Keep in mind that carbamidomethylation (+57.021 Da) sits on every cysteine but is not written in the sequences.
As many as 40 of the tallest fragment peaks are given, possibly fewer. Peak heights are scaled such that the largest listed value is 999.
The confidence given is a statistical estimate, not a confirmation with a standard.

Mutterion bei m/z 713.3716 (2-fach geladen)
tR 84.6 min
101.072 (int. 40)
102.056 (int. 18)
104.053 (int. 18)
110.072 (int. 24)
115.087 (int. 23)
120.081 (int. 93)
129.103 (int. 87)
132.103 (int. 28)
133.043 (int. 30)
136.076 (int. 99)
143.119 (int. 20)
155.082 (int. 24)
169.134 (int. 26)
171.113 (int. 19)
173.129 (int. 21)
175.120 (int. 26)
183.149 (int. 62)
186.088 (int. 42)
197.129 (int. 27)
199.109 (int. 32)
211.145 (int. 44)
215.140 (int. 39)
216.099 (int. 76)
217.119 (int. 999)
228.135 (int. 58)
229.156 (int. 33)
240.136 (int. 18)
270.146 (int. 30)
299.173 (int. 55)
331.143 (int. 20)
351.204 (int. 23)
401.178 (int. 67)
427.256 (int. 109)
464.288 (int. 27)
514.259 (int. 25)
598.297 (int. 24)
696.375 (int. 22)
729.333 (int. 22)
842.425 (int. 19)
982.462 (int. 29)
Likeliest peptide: NTNALTMGPVPLPT
Posterior probability: 70%
Precursor neutral mass: 1424.729 Da
Explained peaks: 102.056 (y(1)-H2O) | 104.053 (immonium M) | 155.082 (int GP) | 169.134 (int PV-CO) | 183.149 (int PL-CO) | 186.088 (int NA) | 197.129 (int PV) | 199.109 (y(2)-H2O) | 211.145 (int PL) | 215.140 (int LT) | 216.099 (b(2)) | 217.119 (y(2)) | 299.173 (int NAL) | 351.204 (int GPVP) | 401.178 (b(4)) | 427.256 (y(4)) | 514.259 (b(5)) | 729.333 (b(7)-NH3) | 982.462 (b(10)-NH3)

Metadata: The sample was prepared from Marchantia polymorpha. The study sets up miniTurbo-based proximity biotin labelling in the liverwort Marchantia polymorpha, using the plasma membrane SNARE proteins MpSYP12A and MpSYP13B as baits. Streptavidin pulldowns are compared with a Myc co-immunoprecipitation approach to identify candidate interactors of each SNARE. Proteolytic enzyme: trypsin. The spectra come from Q Exactive, and fragmentation was by HCD.